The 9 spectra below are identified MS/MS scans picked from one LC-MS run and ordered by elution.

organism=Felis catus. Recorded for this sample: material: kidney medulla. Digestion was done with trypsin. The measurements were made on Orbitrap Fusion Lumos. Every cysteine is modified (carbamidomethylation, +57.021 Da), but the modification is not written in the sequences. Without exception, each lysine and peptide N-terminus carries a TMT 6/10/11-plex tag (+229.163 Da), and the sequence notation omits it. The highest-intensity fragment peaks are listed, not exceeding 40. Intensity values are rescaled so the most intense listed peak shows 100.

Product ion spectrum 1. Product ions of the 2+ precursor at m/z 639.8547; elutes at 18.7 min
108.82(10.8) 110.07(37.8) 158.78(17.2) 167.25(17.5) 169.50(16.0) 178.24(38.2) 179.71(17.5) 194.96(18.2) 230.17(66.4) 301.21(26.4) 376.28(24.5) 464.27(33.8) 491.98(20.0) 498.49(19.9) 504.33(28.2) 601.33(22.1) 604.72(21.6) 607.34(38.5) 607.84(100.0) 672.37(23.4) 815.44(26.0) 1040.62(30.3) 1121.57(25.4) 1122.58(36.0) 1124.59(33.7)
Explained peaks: immonium H = 110.07, whole tag = 230.17, b1 = 301.21, y1 = 376.28, b2 = 464.27, b3 = 601.33, y3 = 607.34, b4 = 672.37, y5 = 815.44
Candidates:
1) AYHAACK - almost certain
Mods: only the fixed ones; Precursor mass error: -0.6 ppm; Explained intensity: 40%; Observed mass: 1277.695 Da

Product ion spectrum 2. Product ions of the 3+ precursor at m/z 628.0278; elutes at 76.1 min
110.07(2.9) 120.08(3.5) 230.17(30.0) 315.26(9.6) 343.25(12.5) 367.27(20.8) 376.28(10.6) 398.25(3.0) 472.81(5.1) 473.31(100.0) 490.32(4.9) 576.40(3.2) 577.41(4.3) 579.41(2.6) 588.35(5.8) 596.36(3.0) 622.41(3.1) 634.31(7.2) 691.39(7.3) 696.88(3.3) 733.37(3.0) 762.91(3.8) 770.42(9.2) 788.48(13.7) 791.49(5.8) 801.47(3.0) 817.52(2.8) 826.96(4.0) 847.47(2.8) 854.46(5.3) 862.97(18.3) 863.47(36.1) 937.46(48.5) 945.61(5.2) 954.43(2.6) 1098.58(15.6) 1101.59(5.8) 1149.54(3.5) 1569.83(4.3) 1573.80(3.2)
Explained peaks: immonium F = 120.08, whole tag = 230.17, a1 = 315.26, b1 = 343.25, y2^2 = 367.27, y1 = 376.28, y4^2 = 473.31, b2 = 490.32, b4 = 691.39, y8^2 = 696.88, y9^2 = 770.42, b6 = 937.46, y4 = 945.61, b8 = 1149.54
Candidates:
1) IFSNMDPDKK - almost certain
Mods: only the fixed ones; Precursor mass error: -1.2 ppm; Explained intensity: 61%; Observed mass: 1881.062 Da

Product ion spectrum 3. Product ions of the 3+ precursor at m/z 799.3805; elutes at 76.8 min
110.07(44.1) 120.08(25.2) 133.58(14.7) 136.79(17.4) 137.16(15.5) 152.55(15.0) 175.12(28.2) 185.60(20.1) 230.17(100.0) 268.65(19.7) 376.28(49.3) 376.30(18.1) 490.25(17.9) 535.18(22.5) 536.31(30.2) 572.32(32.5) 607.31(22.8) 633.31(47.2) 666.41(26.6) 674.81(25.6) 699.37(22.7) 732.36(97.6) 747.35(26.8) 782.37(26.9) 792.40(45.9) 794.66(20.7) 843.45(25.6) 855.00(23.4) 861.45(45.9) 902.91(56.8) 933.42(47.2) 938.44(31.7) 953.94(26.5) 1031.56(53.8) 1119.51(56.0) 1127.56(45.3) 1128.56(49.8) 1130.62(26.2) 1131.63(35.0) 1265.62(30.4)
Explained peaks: immonium F = 120.08, y1 = 175.12, whole tag = 230.17, b2 = 490.25, b9^2 = 674.81, y12^2 = 732.36, b4 = 747.35, y7 = 792.40, b13^2 = 902.91, b6 = 933.42, b14^2 = 938.44, y16^2 = 953.94
Candidates:
1) MEEQADQMRQQAEAFQAR - highly likely
Mods: only the fixed ones; Precursor mass error: -0.6 ppm; Explained intensity: 38%; Observed mass: 2395.120 Da

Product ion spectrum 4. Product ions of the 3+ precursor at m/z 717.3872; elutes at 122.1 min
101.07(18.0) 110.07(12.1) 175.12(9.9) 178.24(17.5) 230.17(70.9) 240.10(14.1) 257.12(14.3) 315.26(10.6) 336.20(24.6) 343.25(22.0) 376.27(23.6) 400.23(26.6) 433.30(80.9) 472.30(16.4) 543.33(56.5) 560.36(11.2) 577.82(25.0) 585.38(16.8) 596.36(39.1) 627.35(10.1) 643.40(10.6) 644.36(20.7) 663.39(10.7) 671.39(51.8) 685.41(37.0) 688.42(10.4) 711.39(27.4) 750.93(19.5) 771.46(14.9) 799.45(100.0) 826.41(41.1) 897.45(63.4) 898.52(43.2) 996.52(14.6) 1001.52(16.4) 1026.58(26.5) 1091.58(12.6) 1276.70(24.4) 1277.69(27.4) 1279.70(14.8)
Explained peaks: immonium Q = 101.07, whole tag = 230.17, internal QQ = 257.12, y1 = 376.27, y2 = 433.30, b2 = 472.30, b3 = 543.33, y3 = 596.36, a4 = 643.40, b4 = 671.39, y4 = 711.39, a5 = 771.46, b5 = 799.45, y5 = 826.41, y6 = 897.45, b6 = 898.52, y7 = 996.52, b7 = 1026.58
Candidates:
1) ELAQQVQQVADDYGK - almost certain
Mods: only the fixed ones; Precursor mass error: -1.1 ppm; Explained intensity: 64%; Observed mass: 2149.140 Da

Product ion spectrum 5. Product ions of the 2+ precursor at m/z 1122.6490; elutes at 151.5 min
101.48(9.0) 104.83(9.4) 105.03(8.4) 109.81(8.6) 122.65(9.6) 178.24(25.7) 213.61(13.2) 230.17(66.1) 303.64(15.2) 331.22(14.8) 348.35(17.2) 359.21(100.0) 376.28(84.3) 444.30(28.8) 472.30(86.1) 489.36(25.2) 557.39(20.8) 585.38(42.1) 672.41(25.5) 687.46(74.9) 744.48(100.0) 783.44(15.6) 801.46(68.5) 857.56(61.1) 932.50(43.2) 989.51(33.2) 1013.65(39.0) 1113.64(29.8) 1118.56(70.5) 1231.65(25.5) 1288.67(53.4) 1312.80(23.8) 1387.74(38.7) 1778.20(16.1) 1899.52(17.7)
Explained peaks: whole tag = 230.17, a1 = 331.22, b1 = 359.21, y1 = 376.28, a2 = 444.30, b2 = 472.30, y2 = 489.36, a3 = 557.39, b3 = 585.38, b4 = 672.41, y4 = 687.46, y5 = 744.48, b5-H2O = 783.44, b5 = 801.46, y6 = 857.56, b6 = 932.50, b7 = 989.51, y8 = 1013.65, parent-H2O^2 = 1113.64, b8 = 1118.56, b9 = 1231.65, b10 = 1288.67, y11 = 1312.80, b11 = 1387.74
Candidates:
1) EIISEMGELGVLGPTIK - almost certain
Mods: only the fixed ones; Precursor mass error: -0.8 ppm; Explained intensity: 89%; Observed mass: 2243.283 Da

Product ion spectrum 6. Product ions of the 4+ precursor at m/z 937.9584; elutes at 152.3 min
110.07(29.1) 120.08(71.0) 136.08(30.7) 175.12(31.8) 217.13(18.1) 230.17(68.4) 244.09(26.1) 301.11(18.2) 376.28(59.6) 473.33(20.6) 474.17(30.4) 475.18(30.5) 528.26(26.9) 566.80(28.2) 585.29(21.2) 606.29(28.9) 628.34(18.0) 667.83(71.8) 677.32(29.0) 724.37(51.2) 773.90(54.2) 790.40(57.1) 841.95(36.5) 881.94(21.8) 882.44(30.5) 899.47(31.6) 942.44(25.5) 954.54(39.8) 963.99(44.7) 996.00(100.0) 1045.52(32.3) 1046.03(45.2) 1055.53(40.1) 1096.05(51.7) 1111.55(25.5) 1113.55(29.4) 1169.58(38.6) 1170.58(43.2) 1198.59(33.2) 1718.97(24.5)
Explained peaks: immonium H = 110.07, immonium F = 120.08, y1 = 175.12, whole tag = 230.17, internal PFDD = 475.18, b8^2 = 566.80, y6 = 606.29, b10^2 = 667.83, y7 = 677.32, b11^2 = 724.37, b12^2 = 773.90, y8 = 790.40, b14^2 = 881.94, b14^2+i = 882.44, b16^2 = 996.00
Candidates:
1) QVAHLGCHSDLVTDLDFSPFDDFLLATGSADR - highly likely
Mods: only the fixed ones; Precursor mass error: +0.1 ppm; Explained intensity: 46%; Observed mass: 3747.804 Da

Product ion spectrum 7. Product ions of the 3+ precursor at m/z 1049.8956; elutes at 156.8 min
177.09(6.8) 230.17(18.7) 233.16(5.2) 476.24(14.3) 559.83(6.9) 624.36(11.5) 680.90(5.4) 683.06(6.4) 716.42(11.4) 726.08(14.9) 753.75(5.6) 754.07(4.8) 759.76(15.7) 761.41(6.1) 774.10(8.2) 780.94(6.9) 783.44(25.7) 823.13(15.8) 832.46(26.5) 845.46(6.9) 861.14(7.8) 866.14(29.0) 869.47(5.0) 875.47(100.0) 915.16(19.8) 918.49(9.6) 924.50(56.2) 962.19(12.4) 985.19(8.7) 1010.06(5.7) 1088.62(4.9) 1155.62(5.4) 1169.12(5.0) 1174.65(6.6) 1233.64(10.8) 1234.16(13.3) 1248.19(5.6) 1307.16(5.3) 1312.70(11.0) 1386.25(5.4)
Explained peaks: y2 = 177.09, whole tag = 230.17, b2 = 476.24, b6^2 = 559.83, b7^2 = 624.36, b8^2 = 680.90, b9^2 = 716.42, b5 = 761.41, b10^2 = 780.94, b11^2 = 845.46, b13^2 = 1088.62, b15^2 = 1174.65, b16^2 = 1248.19, b17^2 = 1312.70, b18^2 = 1386.25
Candidates:
1) MDLTAKELAEEKETAFEFLSSA - almost certain
Mods: only the fixed ones; Precursor mass error: -0.5 ppm; Explained intensity: 23%; Observed mass: 3146.665 Da

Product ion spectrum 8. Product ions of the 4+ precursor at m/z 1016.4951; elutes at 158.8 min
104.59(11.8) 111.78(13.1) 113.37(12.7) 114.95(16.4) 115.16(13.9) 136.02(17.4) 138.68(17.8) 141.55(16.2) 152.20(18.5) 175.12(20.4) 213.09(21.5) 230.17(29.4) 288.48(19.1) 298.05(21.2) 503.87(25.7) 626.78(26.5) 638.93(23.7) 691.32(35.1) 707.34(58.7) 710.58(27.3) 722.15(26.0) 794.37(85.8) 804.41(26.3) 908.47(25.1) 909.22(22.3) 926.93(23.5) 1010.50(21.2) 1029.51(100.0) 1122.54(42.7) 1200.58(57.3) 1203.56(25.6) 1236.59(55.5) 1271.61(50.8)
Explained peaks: y1 = 175.12, internal PD = 213.09, whole tag = 230.17, y5 = 691.32, b4 = 707.34, b5 = 794.37, y6 = 804.41, y8 = 1029.51, b8 = 1122.54, y10 = 1200.58, b9 = 1236.59, y11 = 1271.61
Candidates:
1) SMMQSLSQNPDLAAQMMLNNPLFAGNPQLQEQMR - highly likely
Mods: only the fixed ones; Precursor mass error: +1.4 ppm; Explained intensity: 58%; Observed mass: 4061.951 Da

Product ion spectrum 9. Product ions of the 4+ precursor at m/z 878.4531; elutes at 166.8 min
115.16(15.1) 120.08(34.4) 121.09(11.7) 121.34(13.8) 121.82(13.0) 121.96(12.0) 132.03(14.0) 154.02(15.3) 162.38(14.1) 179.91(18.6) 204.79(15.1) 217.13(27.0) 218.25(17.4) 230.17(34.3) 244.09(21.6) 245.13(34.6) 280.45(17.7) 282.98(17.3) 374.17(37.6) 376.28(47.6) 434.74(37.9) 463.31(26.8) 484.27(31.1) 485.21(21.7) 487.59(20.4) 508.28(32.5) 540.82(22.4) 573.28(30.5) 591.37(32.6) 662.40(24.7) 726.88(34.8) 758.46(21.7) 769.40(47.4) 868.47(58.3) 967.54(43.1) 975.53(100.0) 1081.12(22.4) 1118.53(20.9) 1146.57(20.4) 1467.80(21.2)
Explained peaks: immonium F = 120.08, internal PF-CO = 217.13, whole tag = 230.17, internal EN = 244.09, internal PF = 245.13, internal PFE = 374.17, y1 = 376.28, y2 = 463.31, b3 = 573.28, y3 = 591.37, y4 = 662.40, b5 = 769.40, b6 = 868.47, b7 = 967.54, y7 = 975.53
Candidates:
1) DNNPVVVLENELMYGVPFEFPSEAQSK - highly likely
Mods: only the fixed ones; Precursor mass error: +1.1 ppm; Explained intensity: 54%; Observed mass: 3509.783 Da